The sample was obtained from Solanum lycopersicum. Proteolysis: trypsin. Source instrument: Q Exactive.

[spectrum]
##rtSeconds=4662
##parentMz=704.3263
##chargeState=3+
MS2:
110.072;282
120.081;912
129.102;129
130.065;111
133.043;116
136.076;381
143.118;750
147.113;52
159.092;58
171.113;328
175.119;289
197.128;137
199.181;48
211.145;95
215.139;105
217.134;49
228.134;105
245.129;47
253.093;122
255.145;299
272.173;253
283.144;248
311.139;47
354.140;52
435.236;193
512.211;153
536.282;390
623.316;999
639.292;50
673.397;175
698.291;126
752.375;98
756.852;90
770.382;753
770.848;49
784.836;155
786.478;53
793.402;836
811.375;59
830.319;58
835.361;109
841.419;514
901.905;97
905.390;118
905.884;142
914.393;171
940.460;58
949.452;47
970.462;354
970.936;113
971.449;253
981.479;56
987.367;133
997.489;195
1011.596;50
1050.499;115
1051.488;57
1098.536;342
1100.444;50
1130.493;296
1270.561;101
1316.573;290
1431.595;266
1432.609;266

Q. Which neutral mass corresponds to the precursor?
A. First m/z − 1.00728, then × 3: 2109.957 Da.

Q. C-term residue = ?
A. Arginine (R).

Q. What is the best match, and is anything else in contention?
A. GLIGTTHDWC(cam)EAFSTYPR
Assignment confidence: secure
Alternatives: none

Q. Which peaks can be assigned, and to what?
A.
m/z 623.316: y5
m/z 120.081: immonium F
m/z 770.382: y6
m/z 143.118: a2
m/z 841.419: y7
m/z 536.282: y4
m/z 136.076: immonium Y
m/z 970.462: y8
m/z 171.113: b2
m/z 255.145: y2-NH3
m/z 1130.493: y9
m/z 1316.573: y10
m/z 175.119: y1
m/z 110.072: immonium H
m/z 1432.609: y11 13C
m/z 1431.595: y11
m/z 272.173: y2
m/z 435.236: y3
m/z 914.393: y15^2+
m/z 784.836: y12^2+
m/z 905.884: y15-NH3^2+
m/z 253.093: int. HD
m/z 905.390: y15-H2O^2+
m/z 133.043: immonium C(cam)
m/z 970.936: y16^2+
m/z 835.361: y13^2+
m/z 1270.561: b11
m/z 752.375: y6-H2O
m/z 159.092: immonium W
m/z 981.479: b9
m/z 354.140: int. THD
Apparently also in the isolation window: GRDFYISGESYAGHYVPQLSQAIVR (4+, m/z 704.11): b5 639.292, y6 673.397, y7 786.478, y9 1011.596